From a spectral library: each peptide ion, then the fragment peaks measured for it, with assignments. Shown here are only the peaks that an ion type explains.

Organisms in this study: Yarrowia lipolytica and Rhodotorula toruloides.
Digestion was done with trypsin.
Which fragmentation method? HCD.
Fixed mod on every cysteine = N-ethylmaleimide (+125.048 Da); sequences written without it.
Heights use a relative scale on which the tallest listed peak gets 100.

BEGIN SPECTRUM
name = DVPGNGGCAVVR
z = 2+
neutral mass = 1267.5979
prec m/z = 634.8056
#质荷比;相对强度;归属
127.086;1;int(PG-28)
155.081;5;int(PG)
175.118;3;y1
187.107;11;a2
215.101;2;b2
269.124;3;int(PGN)
274.186;1;y2
373.253;1;y3
444.291;1;y4
450.722;1;y8^2
519.245;13;y10-17^2
527.758;100;y10^2
672.353;1;y5
729.372;2;y6
786.392;7;y7
900.434;10;y8
940.432;2;y9-17
957.456;17;y9
1037.484;1;y10-17
1054.508;16;y10
END SPECTRUM
Match probability: 99%